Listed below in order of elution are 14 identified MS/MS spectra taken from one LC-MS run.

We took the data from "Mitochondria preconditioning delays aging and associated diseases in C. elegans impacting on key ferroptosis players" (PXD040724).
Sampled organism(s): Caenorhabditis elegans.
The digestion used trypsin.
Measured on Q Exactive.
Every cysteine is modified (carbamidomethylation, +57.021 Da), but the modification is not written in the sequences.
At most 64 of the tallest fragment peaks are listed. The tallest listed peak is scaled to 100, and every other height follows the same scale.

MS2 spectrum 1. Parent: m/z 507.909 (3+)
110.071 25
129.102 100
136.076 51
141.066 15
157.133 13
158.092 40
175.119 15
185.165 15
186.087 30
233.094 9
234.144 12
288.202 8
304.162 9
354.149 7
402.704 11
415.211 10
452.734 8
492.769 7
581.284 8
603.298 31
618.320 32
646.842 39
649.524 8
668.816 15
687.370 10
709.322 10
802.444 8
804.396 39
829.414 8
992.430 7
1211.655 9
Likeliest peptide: NAMTSNVWGKEER, probability 0.99
Matched peaks: 158.092 (a2), 175.119 (y1), 186.087 (b2), 304.162 (y2), 402.704 (y6^2), 603.298 (y10^2), 618.320 (y5), 668.816 (y11^2), 804.396 (y6)

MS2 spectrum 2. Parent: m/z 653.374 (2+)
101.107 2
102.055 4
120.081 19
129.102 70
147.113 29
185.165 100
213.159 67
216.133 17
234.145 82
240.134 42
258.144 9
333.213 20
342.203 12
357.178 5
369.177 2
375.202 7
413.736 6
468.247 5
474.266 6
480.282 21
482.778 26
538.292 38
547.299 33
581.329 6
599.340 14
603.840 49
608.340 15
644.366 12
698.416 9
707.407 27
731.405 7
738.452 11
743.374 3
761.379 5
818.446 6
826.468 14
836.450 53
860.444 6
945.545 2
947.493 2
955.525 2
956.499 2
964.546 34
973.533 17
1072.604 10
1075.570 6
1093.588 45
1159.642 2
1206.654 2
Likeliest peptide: VLEKEVQFVSK, probability 0.99
Matched peaks: 101.107 (Imm-K), 102.055 (Imm-E), 120.081 (Imm-F), 129.102 (y1-18), 147.113 (y1), 185.165 (a2), 213.159 (b2), 216.133 (y2-18), 234.145 (y2), 240.134 (internal EK-18), 258.144 (internal EK), 333.213 (y3), 342.203 (b3), 357.178 (internal EVQ), 375.202 (internal VQF), 413.736 (b7^2), 474.266 (y8-17^2), 480.282 (y4), 482.778 (y8^2), 538.292 (y9-18^2), 547.299 (y9^2), 581.329 (b5-18), 599.340 (b5), 603.840 (y10^2), 608.340 (y5), 644.366 (parent-18^2), 707.407 (y6), 818.446 (y7-18), 826.468 (b7), 836.450 (y7), 945.545 (a8), 955.525 (b8-18), 956.499 (b8-17), 964.546 (y8), 973.533 (b8), 1072.604 (b9), 1075.570 (y9-18), 1093.588 (y9), 1159.642 (b10)

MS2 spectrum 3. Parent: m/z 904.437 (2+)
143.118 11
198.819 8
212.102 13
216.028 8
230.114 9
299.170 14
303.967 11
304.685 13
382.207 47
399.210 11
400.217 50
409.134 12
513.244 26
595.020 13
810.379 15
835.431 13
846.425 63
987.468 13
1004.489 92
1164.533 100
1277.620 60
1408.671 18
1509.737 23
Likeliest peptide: AVQTMLCGTSANENAIK, probability 0.90
Matched peaks: 143.118 (a2), 212.102 (internal QT-18), 230.114 (internal QT), 299.170 (b3), 382.207 (b4-18), 400.217 (b4), 513.244 (b5-18), 810.379 (y15-18^2), 846.425 (y8), 987.468 (y10-17), 1004.489 (y10), 1164.533 (y11), 1277.620 (y12), 1408.671 (y13)

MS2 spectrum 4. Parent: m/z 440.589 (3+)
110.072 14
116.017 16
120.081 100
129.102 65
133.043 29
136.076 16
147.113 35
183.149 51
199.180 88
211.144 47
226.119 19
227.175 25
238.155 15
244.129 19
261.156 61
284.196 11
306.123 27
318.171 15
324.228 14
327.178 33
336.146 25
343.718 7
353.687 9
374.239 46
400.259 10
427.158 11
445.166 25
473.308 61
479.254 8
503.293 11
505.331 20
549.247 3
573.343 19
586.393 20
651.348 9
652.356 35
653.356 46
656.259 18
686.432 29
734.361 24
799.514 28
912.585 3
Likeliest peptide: GKGLFCAIVINK, probability 0.99
Matched peaks: 120.081 (Imm-F), 129.102 (y1-18), 133.043 (Imm-C(cam)), 147.113 (y1), 226.119 (b3-17), 244.129 (y2-17), 261.156 (y2), 284.196 (internal AIV), 374.239 (y3), 473.308 (y4), 503.293 (b5), 586.393 (y5), 734.361 (b7)

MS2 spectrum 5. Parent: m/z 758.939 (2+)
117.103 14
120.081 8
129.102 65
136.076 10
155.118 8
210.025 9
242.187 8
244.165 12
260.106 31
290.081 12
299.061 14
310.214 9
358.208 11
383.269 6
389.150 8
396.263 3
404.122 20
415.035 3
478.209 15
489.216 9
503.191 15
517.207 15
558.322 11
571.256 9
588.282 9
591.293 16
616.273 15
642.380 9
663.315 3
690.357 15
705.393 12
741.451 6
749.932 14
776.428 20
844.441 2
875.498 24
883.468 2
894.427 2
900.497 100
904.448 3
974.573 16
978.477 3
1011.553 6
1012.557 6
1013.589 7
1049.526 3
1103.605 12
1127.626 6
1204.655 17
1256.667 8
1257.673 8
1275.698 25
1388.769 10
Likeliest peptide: KLATEVVAFSLGGPK, probability 0.99
Matched peaks: 120.081 (Imm-F), 129.102 (y1-18), 242.187 (b2), 244.165 (y2), 358.208 (y4), 396.263 (b4-18), 558.322 (y6), 642.380 (b6), 705.393 (y7), 741.451 (b7), 749.932 (parent-18^2), 776.428 (y8), 875.498 (y9), 974.573 (y10), 1103.605 (y11), 1204.655 (y12), 1257.673 (y13-18), 1275.698 (y13), 1388.769 (y14)

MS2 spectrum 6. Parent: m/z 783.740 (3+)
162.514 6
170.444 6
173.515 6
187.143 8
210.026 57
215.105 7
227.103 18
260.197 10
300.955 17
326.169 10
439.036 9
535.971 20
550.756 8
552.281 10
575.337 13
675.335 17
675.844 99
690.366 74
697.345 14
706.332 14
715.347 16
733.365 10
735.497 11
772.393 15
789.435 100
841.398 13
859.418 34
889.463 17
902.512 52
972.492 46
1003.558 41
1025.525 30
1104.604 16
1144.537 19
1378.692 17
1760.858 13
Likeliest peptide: KIAEGSESGIGDTTTLVDESVIK, probability 0.90
Matched peaks: 260.197 (y2), 575.337 (y5), 690.366 (y6), 697.345 (b7-18), 715.347 (b15-18^2), 772.393 (y7-17), 789.435 (y7), 841.398 (b9-18), 859.418 (b9), 902.512 (y8), 972.492 (b10), 1003.558 (y9), 1104.604 (y10), 1144.537 (b12)

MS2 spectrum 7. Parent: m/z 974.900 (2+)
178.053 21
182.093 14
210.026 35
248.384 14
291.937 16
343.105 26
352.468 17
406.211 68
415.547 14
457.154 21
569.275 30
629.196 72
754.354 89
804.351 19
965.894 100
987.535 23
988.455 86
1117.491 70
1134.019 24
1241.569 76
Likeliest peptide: QACDNGWESFGQYCVK, probability 0.90
Matched peaks: 182.093 (b2-18), 343.105 (b3-17), 406.211 (y3), 457.154 (b4-18), 569.275 (y4), 629.196 (b6-17), 754.354 (y6), 965.894 (parent-18^2), 988.455 (y8), 1117.491 (y9)

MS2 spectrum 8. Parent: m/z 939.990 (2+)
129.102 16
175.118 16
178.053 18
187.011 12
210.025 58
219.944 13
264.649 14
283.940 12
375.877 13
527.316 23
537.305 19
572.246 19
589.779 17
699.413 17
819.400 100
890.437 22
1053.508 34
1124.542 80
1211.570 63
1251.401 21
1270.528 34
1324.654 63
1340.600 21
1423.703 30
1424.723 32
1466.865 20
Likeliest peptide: SPGTLVLSAYAPCTNVTK, probability 0.90
Matched peaks: 129.102 (y1-18), 537.305 (b6-18), 572.246 (internal PCTNV), 819.400 (y7), 890.437 (y8), 1053.508 (y9), 1124.542 (y10), 1211.570 (y11), 1324.654 (y12)

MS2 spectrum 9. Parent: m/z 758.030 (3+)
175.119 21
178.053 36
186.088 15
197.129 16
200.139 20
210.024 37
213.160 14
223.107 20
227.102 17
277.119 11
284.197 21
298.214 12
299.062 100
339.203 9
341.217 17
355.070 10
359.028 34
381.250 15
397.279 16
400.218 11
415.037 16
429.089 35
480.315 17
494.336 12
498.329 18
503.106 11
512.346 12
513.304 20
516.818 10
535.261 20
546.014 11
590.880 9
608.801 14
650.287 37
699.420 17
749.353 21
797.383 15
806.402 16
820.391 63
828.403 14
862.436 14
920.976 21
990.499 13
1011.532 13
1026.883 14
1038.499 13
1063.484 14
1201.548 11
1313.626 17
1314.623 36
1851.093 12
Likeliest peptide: SYFNKELSSPEGIAVDWSSR, probability 0.90
Matched peaks: 175.119 (y1), 223.107 (a2), 284.197 (internal IAV), 341.217 (internal GIAV), 535.261 (y4), 608.801 (y11^2), 650.287 (y5), 749.353 (y6), 820.391 (y7), 990.499 (y9), 1038.499 (b9-18)

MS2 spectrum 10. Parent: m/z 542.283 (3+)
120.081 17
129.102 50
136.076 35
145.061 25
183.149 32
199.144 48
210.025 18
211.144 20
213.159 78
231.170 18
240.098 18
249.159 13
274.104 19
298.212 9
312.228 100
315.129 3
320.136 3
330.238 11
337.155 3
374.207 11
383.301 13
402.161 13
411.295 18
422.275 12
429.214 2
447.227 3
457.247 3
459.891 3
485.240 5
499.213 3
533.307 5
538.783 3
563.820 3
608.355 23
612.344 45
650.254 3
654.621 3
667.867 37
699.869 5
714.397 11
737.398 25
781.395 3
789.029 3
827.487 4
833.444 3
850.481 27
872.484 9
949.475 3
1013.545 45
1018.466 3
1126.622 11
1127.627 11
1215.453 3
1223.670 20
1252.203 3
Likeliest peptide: SGEQPLYLEWFKK, probability 0.99
Matched peaks: 120.081 (Imm-F), 129.102 (y1-18), 136.076 (Imm-Y), 145.061 (b2), 274.104 (b3), 315.129 (internal GEQ), 374.207 (internal PLY), 402.161 (b4), 422.275 (y3), 429.214 (internal LEW), 499.213 (b5), 563.820 (y8^2), 608.355 (y4), 612.344 (y9^2), 737.398 (y5), 850.481 (y6), 1013.545 (y7), 1126.622 (y8), 1127.627 (y8 M+1), 1223.670 (y9)

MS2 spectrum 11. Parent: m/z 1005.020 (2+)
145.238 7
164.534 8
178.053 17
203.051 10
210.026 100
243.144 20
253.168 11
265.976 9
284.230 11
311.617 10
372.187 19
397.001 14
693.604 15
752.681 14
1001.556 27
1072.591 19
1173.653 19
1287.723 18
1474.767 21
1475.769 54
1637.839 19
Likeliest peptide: NKEYGMLTAAASQGLIWR, probability 0.90
Matched peaks: 243.144 (b2), 372.187 (b3), 1001.556 (y9), 1072.591 (y10), 1173.653 (y11), 1474.767 (y14), 1637.839 (y15)

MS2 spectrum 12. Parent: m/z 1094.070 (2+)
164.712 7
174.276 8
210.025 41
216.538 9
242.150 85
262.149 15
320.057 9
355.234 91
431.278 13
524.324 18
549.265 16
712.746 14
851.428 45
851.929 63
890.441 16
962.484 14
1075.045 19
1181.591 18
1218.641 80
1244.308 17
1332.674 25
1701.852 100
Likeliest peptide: LQLMPNSANPNVLFVATDSR, probability 0.90
Matched peaks: 242.150 (b2), 262.149 (y2), 355.234 (b3), 549.265 (y5), 851.428 (y16^2), 851.929 (y16^2 M+1), 1218.641 (y11), 1332.674 (y12), 1701.852 (y16)

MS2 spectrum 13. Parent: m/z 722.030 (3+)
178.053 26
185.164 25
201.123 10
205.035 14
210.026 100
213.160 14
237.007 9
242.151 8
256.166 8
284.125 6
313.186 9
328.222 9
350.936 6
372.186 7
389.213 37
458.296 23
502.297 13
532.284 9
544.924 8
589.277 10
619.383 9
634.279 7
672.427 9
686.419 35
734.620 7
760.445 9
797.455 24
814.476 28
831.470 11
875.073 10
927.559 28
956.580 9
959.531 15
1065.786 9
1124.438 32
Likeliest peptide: SSDDMKTCAGAILQALINQK, probability 0.90
Matched peaks: 242.151 (internal GAI), 313.186 (internal LQA), 372.186 (y3-17), 389.213 (y3), 502.297 (y4), 686.419 (y6), 797.455 (y7-17), 814.476 (y7), 927.559 (y8), 1124.438 (b11)

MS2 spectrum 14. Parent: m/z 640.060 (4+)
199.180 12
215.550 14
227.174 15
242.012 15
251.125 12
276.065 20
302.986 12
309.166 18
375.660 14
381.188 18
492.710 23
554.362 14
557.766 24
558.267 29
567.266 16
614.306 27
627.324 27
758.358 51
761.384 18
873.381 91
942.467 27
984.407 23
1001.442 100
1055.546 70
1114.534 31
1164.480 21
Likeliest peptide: DCSNDLRDALGIILQDMSHVER, probability 0.90
Matched peaks: 199.180 (internal II-28), 227.174 (internal II), 276.065 (b2), 492.710 (y8-17^2), 557.766 (y9^2), 558.267 (y9^2 M+1), 614.306 (y10^2), 627.324 (y5), 758.358 (y6), 761.384 (y20^3), 873.381 (y7), 984.407 (y8-17), 1001.442 (y8), 1114.534 (y9)